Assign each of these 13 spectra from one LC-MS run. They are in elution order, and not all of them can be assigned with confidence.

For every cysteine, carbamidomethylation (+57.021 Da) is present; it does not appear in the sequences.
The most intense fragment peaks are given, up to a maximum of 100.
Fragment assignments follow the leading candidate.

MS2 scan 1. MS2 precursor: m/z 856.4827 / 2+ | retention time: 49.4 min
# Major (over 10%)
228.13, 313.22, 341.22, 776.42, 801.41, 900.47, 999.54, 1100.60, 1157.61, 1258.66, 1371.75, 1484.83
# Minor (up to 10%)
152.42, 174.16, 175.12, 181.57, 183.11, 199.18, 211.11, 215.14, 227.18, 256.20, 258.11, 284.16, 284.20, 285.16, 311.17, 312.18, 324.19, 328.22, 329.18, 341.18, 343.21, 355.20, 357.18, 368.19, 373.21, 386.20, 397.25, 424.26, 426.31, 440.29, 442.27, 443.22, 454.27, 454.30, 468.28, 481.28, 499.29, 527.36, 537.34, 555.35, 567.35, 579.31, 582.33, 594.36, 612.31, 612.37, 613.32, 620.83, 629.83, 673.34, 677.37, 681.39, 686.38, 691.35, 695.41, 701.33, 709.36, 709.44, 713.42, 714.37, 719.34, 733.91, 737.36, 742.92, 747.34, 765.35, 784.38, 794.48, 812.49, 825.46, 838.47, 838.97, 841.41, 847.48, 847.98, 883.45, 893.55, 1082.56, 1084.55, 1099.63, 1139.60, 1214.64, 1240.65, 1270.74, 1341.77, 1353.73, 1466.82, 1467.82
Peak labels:
* 175.12 = y1
* 199.18 = int IL-CO
* 211.11 = b2-NH3
* 215.14 = int LT
* 227.18 = int IL
* 228.13 = b2
* 256.20 = int K(+42.01)I-CO
* 284.20 = int K(+42.01)I
* 312.18 = y2
* 313.22 = a3
* 324.19 = b3-NH3
* 328.22 = int ILT
* 341.22 = b3
* 373.21 = int LTGT
* 426.31 = a4
* 443.22 = y3
* 454.30 = b4
* 527.36 = a5
* 537.34 = b5-H2O
* 555.35 = b5
* 579.31 = y10^2+
* 594.36 = b6-H2O
* 612.37 = b6
* 613.32 = y4
* 620.83 = y11-H2O^2+
* 629.83 = y11^2+
* 677.37 = y12-H2O^2+
* 686.38 = y12^2+
* 695.41 = b7-H2O
* 713.42 = b7
* 714.37 = y5
* 733.91 = y13-H2O^2+
* 742.92 = y13^2+
* 784.38 = y6-NH3
* 794.48 = b8-H2O
* 801.41 = y6
* 812.49 = b8
* 847.48 = p-H2O^2+
* 847.98 = p-H2O^2+ M+1
* 883.45 = y7-NH3
* 893.55 = b9-H2O
* 900.47 = y7
* 999.54 = y8
* 1099.63 = b11
* 1100.60 = y9
* 1139.60 = y10-H2O
* 1157.61 = y10
* 1240.65 = y11-H2O
* 1258.66 = y11
* 1353.73 = y12-H2O
* 1371.75 = y12
* 1466.82 = y13-H2O
* 1467.82 = y13-H2O M+1
* 1484.83 = y13
First choice: GK(+42.01)ILTGTVVSTK(+42.01)MHR
Certainty: 90%
Other candidates: n/a
Formula: C74H130N22O22S | Matched intensity: 86%

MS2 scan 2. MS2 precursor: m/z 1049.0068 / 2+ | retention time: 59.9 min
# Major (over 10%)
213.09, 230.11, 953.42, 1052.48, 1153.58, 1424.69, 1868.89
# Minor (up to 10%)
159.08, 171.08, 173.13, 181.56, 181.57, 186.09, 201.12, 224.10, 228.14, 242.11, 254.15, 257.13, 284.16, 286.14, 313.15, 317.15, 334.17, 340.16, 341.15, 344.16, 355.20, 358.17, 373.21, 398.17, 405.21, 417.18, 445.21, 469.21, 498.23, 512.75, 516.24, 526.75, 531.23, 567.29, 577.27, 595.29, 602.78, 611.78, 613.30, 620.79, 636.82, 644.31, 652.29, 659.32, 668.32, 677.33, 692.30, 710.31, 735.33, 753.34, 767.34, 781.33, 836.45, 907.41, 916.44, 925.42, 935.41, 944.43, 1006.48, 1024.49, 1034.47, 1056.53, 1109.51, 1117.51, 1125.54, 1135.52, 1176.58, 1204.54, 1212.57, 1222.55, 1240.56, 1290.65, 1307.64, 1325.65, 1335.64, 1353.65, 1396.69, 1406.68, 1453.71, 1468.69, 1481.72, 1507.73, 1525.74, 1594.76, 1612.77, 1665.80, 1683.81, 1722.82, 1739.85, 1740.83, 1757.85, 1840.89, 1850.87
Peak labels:
* 228.14 = b2
* 644.31 = b5
* 836.45 = y7
* 916.44 = a7
* 944.43 = b7
* 1056.53 = y9
* 1153.58 = y10
* 1290.65 = y11
* 1453.71 = y12
First choice: INMDK(+42.01)YHPGYFGK(+42.01)VGMR
Certainty: 35%
Other candidates: n/a

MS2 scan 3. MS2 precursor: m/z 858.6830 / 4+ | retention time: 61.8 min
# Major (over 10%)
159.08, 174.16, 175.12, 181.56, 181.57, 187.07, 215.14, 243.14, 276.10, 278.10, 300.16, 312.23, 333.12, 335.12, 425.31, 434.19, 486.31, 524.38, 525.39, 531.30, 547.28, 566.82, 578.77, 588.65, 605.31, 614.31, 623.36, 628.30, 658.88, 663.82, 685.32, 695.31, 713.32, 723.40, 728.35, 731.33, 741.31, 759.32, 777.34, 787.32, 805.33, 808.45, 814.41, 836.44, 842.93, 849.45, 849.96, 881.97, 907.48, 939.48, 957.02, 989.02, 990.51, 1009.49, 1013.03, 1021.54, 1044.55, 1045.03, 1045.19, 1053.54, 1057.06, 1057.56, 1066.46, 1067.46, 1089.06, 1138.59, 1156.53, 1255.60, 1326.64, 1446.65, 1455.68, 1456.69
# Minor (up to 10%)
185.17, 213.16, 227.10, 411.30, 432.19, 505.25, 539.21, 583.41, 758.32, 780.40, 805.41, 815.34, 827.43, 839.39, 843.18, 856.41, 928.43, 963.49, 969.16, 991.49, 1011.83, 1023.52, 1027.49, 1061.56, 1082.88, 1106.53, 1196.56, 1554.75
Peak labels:
* 159.08 = a2
* 175.12 = y1
* 187.07 = b2
* 300.16 = b3
* 486.31 = y4
* 531.30 = y9^2+
* 566.82 = y10^2+
* 623.36 = y11^2+
* 658.88 = y12^2+
* 723.40 = y13^2+
* 839.39 = b8
* 1011.83 = y26^3+
* 1196.56 = b11-NH3
First choice: GELVESHSKM(+15.99)VAEVDMK(+100.02)EALASGQFRPLTR
Certainty: 15%
Other candidates: GELVESHSK(+100.02)MVAEVDM(+15.99)KEALASGQFRPLTR (prob. 10%); GELVESHSKMVAEVDM(+15.99)K(+100.02)EALASGQFRPLTR (prob. 10%)

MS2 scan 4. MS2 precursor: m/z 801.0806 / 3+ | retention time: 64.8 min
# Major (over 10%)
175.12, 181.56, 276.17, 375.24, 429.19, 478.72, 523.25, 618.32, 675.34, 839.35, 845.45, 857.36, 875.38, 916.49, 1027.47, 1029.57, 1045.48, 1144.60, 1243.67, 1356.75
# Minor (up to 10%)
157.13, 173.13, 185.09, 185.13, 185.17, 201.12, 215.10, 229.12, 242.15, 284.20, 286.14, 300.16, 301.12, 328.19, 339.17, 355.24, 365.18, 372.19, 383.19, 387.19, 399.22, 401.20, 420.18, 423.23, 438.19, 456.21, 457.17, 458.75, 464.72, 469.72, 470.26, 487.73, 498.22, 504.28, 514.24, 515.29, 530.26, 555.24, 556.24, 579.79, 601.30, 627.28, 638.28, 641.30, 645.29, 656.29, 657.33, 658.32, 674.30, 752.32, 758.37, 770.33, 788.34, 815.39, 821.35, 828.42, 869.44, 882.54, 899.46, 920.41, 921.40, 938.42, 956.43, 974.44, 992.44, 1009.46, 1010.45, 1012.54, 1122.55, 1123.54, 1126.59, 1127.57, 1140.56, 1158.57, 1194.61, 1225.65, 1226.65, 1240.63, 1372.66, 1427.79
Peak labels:
* 157.13 = int AI-CO
* 173.13 = int VT-CO
* 175.12 = y1
* 185.13 = int AI
* 201.12 = int VT
* 215.10 = int VD
* 229.12 = int DL
* 242.15 = int AK(+42.01)
* 276.17 = y2
* 284.20 = int VAI
* 286.14 = int K(+42.01)D
* 300.16 = int DLA
* 301.12 = int GNE
* 328.19 = int IVD
* 355.24 = int LAK(+42.01)
* 372.19 = int NSVA
* 375.24 = y3
* 383.19 = b3-H2O
* 387.19 = int TK(+42.01)D
* 399.22 = int AIVD
* 401.20 = b3
* 423.23 = y7^2+
* 429.19 = b8-H2O^2+
* 438.19 = b8^2+
* 458.75 = y8^2+
* 470.26 = int DLAK(+42.01)
* 478.72 = b9-H2O^2+
* 487.73 = b9^2+
* 498.22 = b4-H2O
* 504.28 = y4
* 514.24 = b10-H2O^2+
* 515.29 = y9^2+
* 523.25 = b10^2+
* 555.24 = b5-H2O
* 579.79 = b11^2+
* 601.30 = y5-NH3
* 618.32 = y5
* 656.29 = b6-H2O
* 657.33 = y6-H2O
* 658.32 = y6-NH3
* 674.30 = b6
* 675.34 = y6
* 770.33 = b7-H2O
* 788.34 = b7
* 828.42 = y7-NH3
* 845.45 = y7
* 857.36 = b8-H2O
* 875.38 = b8
* 899.46 = y8-NH3
* 916.49 = y8
* 956.43 = b9-H2O
* 974.44 = b9
* 1012.54 = y9-NH3
* 1027.47 = b10-H2O
* 1029.57 = y9
* 1045.48 = b10
* 1126.59 = y10-H2O
* 1127.57 = y10-NH3
* 1140.56 = b11-H2O
* 1144.60 = y10
* 1158.57 = b11
* 1225.65 = y11-H2O
* 1226.65 = y11-NH3
* 1243.67 = y11
* 1356.75 = y12
* 1372.66 = b13
* 1427.79 = y13
First choice: ETK(+42.01)DGTNSVAIVDLAK(+42.01)GNEVTR
Certainty: 75%
Other candidates: n/a

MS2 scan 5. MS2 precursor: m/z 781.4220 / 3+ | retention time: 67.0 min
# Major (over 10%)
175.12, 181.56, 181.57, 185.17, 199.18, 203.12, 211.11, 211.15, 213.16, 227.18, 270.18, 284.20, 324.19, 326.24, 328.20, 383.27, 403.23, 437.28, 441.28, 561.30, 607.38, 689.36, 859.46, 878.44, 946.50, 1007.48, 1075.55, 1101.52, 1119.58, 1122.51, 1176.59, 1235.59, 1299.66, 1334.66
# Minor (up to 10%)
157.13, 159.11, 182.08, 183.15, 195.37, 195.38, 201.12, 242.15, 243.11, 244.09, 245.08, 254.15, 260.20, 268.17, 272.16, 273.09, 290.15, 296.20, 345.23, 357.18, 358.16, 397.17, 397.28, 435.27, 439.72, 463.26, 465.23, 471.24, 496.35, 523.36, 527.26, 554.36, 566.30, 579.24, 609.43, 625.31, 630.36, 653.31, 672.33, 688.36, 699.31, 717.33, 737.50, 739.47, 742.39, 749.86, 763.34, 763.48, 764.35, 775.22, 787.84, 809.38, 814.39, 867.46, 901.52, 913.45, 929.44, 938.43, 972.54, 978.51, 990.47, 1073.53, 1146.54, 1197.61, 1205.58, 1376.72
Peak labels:
* 175.12 = y1
* 270.18 = b2
* 290.15 = y2
* 383.27 = b3
* 403.23 = y3
* 496.35 = b4
* 561.30 = y5
* 609.43 = b5
* 672.33 = y6-NH3
* 689.36 = y6
* 737.50 = b6
* 742.39 = b12^2+
* 859.46 = y7
* 972.54 = y8
* 1119.58 = y9
* 1299.66 = y11-CH4SO
First choice: VK(+42.01)LLIQNQDEM(+15.99)LK(+42.01)QGTLDR
Certainty: 90%
Other candidates: n/a
Formula: C100H172N28O34S | Matched intensity: 18%

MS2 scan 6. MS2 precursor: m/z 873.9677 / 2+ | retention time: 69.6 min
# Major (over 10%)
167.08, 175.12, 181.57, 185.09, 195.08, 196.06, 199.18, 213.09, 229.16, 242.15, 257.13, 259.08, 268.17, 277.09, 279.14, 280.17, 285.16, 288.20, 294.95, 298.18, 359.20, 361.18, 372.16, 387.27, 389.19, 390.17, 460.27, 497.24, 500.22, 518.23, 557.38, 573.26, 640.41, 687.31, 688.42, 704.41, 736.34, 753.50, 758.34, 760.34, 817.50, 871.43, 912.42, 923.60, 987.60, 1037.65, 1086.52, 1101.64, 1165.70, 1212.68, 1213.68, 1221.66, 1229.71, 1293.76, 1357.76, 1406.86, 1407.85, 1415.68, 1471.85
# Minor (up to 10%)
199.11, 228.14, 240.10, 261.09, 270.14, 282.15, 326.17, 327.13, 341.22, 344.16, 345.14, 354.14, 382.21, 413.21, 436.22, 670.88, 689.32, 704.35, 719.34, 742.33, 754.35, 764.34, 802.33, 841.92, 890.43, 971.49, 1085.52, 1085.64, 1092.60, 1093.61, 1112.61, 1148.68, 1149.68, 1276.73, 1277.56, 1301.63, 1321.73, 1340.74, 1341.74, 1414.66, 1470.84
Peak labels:
* 175.12 = y1
* 213.09 = b2-CH4SO
* 259.08 = b2-H2O
* 277.09 = b2
* 288.20 = y2
* 326.17 = b3-CH4SO
* 372.16 = b3-H2O
* 387.27 = y3
* 389.19 = int M(+15.99)LQ
* 390.17 = b3
* 500.22 = b4-H2O
* 518.23 = b4
* 670.88 = y10-NH3^2+
* 742.33 = b6-H2O
* 760.34 = b6
* 987.60 = y7
* 1101.64 = y8
* 1212.68 = y9-NH3
* 1213.68 = y9-NH3 M+1
* 1229.71 = y9
* 1340.74 = y10-NH3
* 1341.74 = y10-NH3 M+1
* 1357.76 = y10
* 1470.84 = y11
* 1471.85 = y11 M+1
First choice: EM(+15.99)LQQNKIMK(+100.02)VIR
Certainty: 75%
Other candidates: EM(+15.99)LQQNK(+100.02)IMKVIR (prob. 10%)

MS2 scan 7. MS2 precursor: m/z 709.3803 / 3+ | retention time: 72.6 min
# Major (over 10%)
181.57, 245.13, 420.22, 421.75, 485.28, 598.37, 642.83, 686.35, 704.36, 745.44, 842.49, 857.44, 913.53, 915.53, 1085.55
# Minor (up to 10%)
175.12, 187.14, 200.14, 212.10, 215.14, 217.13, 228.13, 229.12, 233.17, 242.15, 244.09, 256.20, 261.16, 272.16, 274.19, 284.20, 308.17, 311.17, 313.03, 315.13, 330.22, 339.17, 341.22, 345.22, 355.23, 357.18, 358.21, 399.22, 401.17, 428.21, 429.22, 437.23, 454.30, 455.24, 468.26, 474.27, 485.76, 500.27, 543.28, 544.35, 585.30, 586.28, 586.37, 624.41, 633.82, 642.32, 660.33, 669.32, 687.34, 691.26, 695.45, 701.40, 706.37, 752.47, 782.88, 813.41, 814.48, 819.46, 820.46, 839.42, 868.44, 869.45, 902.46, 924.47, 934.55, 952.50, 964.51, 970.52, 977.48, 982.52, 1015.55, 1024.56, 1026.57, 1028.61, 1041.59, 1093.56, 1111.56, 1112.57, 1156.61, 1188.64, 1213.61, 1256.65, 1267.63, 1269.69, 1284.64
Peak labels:
* 175.12 = y1
* 212.10 = int PN
* 217.13 = int PF-CO
* 229.12 = int LD
* 233.17 = int FI-CO
* 244.09 = int DQ
* 245.13 = int PF
* 256.20 = int K(+42.01)L-CO
* 261.16 = int FI
* 272.16 = int TK(+42.01)
* 274.19 = y2
* 284.20 = int K(+42.01)L
* 308.17 = b2
* 311.17 = int PNV
* 315.13 = int DQA
* 357.18 = int LDQ
* 358.21 = int PFI
* 399.22 = int K(+42.01)LD
* 420.22 = b6-H2O^2+
* 421.75 = y7^2+
* 428.21 = int LDQA
* 429.22 = b6^2+
* 437.23 = b3-H2O
* 455.24 = b3
* 468.26 = y4-NH3
* 485.28 = y4
* 485.76 = b7^2+
* 500.27 = int TK(+42.01)LD
* 543.28 = b8^2+
* 586.28 = b4
* 598.37 = y5
* 633.82 = b10-H2O^2+
* 642.83 = b10^2+
* 669.32 = b5-H2O
* 745.44 = y6
* 839.42 = b6-H2O
* 842.49 = y7
* 857.44 = b6
* 913.53 = y8
* 952.50 = b7-H2O
* 970.52 = b7
* 1024.56 = y9-NH3
* 1041.59 = y9
* 1085.55 = b8
* 1156.61 = y10
* 1213.61 = b9
* 1256.65 = a10
* 1267.63 = b10-NH3
* 1269.69 = y11
* 1284.64 = b10
First choice: HK(+42.01)FMTK(+42.01)LDQAPFIPNVR
Certainty: 90%
Other candidates: n/a
Formula: C98H152N26O25S | Matched intensity: 69%

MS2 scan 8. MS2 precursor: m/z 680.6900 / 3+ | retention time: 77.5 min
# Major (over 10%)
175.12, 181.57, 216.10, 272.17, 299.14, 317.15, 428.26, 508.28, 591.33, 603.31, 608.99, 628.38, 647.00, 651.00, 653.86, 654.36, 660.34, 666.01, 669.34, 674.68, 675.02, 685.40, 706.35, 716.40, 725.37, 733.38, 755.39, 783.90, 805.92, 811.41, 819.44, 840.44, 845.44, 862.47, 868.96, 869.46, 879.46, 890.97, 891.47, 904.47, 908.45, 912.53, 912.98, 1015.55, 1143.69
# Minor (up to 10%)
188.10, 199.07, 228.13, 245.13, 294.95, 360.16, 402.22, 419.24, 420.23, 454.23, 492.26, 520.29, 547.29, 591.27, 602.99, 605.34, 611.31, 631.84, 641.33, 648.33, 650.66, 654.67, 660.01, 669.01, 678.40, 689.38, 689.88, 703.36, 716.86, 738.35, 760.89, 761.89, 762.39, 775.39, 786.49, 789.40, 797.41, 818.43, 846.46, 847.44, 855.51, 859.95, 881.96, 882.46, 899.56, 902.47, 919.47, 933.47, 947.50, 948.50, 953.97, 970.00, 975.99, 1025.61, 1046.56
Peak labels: no assignments
First choice: none found

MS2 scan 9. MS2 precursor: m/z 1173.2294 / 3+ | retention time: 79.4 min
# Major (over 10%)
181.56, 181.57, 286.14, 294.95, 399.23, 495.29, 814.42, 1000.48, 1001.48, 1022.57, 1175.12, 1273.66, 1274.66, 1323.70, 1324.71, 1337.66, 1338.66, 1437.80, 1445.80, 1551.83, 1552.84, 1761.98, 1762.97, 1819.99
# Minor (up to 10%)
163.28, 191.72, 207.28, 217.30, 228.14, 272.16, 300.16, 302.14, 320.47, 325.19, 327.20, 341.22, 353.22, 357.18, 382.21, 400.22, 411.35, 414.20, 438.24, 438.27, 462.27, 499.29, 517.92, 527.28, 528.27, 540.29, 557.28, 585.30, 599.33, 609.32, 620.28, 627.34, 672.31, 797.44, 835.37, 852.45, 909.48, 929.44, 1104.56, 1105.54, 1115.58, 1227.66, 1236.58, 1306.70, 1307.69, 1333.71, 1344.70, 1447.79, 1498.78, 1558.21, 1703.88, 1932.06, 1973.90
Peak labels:
* 286.14 = b2
* 399.23 = b3
* 528.27 = b4
* 557.28 = y5
* 609.32 = b5-H2O
* 627.34 = b5
* 672.31 = y6
* 797.44 = b7
* 835.37 = y7
First choice: K(+42.01)DIEVVAVNDPFISNDYAAYM(+15.99)VK(+42.01)YDSTHGR
Certainty: 40%
Other candidates: n/a

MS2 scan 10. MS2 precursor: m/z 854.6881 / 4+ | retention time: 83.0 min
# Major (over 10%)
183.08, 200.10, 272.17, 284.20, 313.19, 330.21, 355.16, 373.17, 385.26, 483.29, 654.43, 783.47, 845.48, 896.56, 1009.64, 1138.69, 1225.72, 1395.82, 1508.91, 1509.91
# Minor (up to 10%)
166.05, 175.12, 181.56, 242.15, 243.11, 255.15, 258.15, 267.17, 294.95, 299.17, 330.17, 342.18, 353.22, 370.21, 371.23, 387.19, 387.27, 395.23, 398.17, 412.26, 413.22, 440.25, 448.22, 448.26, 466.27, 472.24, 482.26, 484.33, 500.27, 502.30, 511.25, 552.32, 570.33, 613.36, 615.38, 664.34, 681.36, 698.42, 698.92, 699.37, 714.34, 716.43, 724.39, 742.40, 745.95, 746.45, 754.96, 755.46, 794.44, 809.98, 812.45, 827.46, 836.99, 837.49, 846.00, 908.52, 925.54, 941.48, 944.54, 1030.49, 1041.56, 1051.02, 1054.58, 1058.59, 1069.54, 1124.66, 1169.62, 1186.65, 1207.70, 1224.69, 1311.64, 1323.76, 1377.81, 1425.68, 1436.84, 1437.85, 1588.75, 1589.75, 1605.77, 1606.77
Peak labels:
* 175.12 = y1
* 355.16 = b3-H2O
* 373.17 = b3
* 387.27 = y3
* 472.24 = b4
* 502.30 = y4
* 615.38 = y5
* 698.42 = y6-H2O
* 714.34 = b6
* 716.43 = y6
* 827.46 = y7-H2O
* 845.48 = y7
* 941.48 = b8
* 944.54 = y8
* 1030.49 = b17^2+
* 1041.56 = y9-NH3
* 1058.59 = y9
* 1169.62 = y10-NH3
* 1186.65 = y10
First choice: DSK(+42.01)VNQNLLEDHSFINYK(+42.01)QNVETLDIVR
Certainty: 40%
Other candidates: n/a

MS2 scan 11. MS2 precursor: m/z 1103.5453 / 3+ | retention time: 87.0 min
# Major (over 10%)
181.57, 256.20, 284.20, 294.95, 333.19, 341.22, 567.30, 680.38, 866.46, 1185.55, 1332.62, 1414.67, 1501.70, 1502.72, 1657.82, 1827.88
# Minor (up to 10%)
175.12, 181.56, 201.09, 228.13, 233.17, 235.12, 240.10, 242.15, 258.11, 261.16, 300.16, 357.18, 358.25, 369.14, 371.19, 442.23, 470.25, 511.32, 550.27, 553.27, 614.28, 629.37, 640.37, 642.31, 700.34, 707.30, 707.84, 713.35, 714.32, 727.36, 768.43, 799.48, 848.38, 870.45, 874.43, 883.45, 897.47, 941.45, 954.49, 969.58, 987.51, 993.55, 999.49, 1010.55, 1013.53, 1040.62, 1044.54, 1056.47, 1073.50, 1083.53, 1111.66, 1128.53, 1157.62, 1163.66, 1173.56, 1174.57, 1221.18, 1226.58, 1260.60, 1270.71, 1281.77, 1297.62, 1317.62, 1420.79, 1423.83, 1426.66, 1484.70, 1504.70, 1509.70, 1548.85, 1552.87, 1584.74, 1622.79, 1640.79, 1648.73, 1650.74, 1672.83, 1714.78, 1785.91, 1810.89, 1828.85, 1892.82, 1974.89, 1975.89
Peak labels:
* 175.12 = y1
* 228.13 = int GK(+42.01)
* 233.17 = int LF-CO
* 235.12 = int PH
* 240.10 = int EQ-H2O
* 256.20 = a2
* 258.11 = int EQ
* 261.16 = int LF
* 284.20 = b2
* 300.16 = int K(+42.01)E
* 333.19 = y3
* 341.22 = b3
* 357.18 = int GK(+42.01)E
* 371.19 = int QEL
* 470.25 = y4
* 511.32 = b4
* 550.27 = y5-NH3
* 567.30 = y5
* 640.37 = b5
* 680.38 = y6
* 707.84 = y12^2+
* 768.43 = b6
* 866.46 = y7
* 897.47 = b7
* 1010.55 = b8
* 1013.53 = y8
* 1157.62 = b9
* 1173.56 = y9
* 1174.57 = y9 M+1
* 1260.60 = y10
* 1270.71 = b10
* 1317.62 = y11
* 1414.67 = y12
* 1484.70 = y24^2+
* 1501.70 = y13
* 1504.70 = y25-NH3^2+
* 1584.74 = y14-CH4SO
* 1648.73 = y14
* 1974.89 = y17-CH4SO
* 1975.89 = y17-CH4SO M+1
First choice: K(+42.01)IGK(+42.01)EQELFLFNEM(+15.99)SPGSCFWLPHGTR
Certainty: 90%
Other candidates: n/a
Formula: C150H222N38O43S2 | Matched intensity: 53%

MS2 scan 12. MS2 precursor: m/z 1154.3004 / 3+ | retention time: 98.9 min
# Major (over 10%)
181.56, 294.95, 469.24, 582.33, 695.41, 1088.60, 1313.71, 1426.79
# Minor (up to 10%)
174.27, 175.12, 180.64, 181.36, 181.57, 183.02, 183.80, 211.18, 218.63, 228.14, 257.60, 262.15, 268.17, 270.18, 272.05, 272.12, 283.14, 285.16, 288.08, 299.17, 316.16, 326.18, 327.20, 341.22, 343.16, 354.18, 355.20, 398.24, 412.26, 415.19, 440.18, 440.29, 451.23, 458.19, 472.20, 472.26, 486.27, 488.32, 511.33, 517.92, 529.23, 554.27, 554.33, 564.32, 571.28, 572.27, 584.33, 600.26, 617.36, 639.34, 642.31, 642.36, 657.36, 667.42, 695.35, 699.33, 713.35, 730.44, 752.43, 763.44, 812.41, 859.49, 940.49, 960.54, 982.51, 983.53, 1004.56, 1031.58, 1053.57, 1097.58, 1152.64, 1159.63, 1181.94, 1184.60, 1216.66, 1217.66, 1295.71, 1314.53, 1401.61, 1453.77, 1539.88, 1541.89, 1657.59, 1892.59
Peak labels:
* 175.12 = y1
* 228.14 = int K(+42.01)G
* 262.15 = y2
* 268.17 = int K(+42.01)P
* 270.18 = int VK(+42.01)
* 272.12 = int DGV
* 283.14 = int PGAG
* 285.16 = int GGK(+42.01)
* 288.08 = int DDG
* 299.17 = int GVAA
* 327.20 = int VK(+42.01)G
* 341.22 = int AVK(+42.01)
* 343.16 = int DGVA
* 354.18 = int PGAGA
* 355.20 = int K(+42.01)PS
* 398.24 = int AVK(+42.01)G
* 412.26 = int AAVK(+42.01)
* 415.19 = b4
* 440.29 = int VK(+42.01)GL
* 469.24 = int PSGGK(+42.01)
* 472.20 = b5
* 472.26 = y8-NH3^2+
* 488.32 = y4
* 571.28 = b6
* 582.33 = int PSGGK(+42.01)L
* 617.36 = y5
* 642.31 = b7
* 657.36 = y13^2+
* 713.35 = b8
* 730.44 = y6
* 812.41 = b9
* 859.49 = y7
* 960.54 = y8
* 1004.56 = y20^2+
* 1031.58 = y9
* 1088.60 = y10
* 1152.64 = b12
* 1159.63 = y11
* 1216.66 = y12
* 1217.66 = y12 M+1
* 1295.71 = y13-H2O
* 1313.71 = y13
* 1426.79 = y14
* 1453.77 = b14
* 1539.88 = y15
First choice: AIDDGVAAVK(+42.01)GLMK(+42.01)PSGGK(+42.01)LLPGAGATEIELISR
Certainty: 90%
Other candidates: n/a
Formula: C152H258N40O49S | Matched intensity: 61%

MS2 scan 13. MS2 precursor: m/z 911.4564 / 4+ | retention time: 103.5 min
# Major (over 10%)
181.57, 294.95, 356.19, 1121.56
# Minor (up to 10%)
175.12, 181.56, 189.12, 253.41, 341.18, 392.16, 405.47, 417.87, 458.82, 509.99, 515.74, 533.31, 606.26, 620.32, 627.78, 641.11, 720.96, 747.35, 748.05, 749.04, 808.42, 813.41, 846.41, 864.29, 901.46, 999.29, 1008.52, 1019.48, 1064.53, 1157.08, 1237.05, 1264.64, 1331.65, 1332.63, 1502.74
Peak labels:
* 175.12 = y1
* 356.19 = b3
* 392.16 = int PMY
* 606.26 = int PMYVD
* 747.35 = b6
* 748.05 = y18^3+
* 808.42 = y12^2+
* 901.46 = y14^2+
* 1008.52 = y16^2+
* 1064.53 = y8
* 1121.56 = y18^2+
* 1157.08 = y19^2+
* 1332.63 = y10
* 1502.74 = y11
First choice: ANK(+42.01)PMYVDGVNVAPEVDSVLK(+42.01)HMK(+42.01)EFSEQVR
Certainty: 40%
Other candidates: n/a

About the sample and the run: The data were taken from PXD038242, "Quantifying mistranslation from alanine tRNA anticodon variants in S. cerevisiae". The biological source of the sample is Saccharomyces cerevisiae. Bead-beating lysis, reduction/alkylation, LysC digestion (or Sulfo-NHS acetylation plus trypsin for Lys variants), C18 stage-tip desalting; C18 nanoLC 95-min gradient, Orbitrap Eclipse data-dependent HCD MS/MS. Experimental condition: material: cells; medium: medium lacking leucine and uracil. Enzyme used for proteolysis: trypsin. Spectra were acquired by HCD fragmentation; the instrument was Orbitrap Eclipse.